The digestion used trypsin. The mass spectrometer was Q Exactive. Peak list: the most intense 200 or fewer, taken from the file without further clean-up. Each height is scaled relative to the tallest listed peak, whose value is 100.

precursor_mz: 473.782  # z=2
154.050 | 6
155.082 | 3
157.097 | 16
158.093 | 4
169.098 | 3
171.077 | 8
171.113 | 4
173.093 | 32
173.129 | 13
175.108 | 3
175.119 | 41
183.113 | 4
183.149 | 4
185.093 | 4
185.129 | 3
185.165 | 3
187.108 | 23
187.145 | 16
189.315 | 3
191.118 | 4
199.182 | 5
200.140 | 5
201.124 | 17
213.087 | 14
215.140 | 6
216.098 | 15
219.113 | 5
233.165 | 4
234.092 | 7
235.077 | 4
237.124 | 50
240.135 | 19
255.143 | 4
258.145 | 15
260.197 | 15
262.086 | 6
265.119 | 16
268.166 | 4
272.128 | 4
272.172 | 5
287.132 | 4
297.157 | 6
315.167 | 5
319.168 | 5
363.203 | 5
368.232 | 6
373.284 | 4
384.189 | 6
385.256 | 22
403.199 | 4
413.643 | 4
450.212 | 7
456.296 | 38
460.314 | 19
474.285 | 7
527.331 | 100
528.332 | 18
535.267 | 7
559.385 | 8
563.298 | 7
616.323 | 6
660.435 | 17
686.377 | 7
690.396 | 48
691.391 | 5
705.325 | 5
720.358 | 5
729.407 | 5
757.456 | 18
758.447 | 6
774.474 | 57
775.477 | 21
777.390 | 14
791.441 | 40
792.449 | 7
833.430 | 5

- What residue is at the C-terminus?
  K (lysine).

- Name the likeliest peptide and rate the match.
  TANTVSLIK - 99%

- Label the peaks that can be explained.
  - 155.082: b2-H2O
- 173.093: b2
- 260.197: y2
- 287.132: b3
- 373.284: y3
- 460.314: y4
- 559.385: y5
- 660.435: y6
- 757.456: y7-NH3
- 774.474: y7
- 775.477: y7 iso1

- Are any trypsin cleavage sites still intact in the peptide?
  The peptide contains none.

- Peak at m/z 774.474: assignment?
  Peak at m/z 774.474, assigned y7: the last 7 residues (NTVSLIK), charge 1+.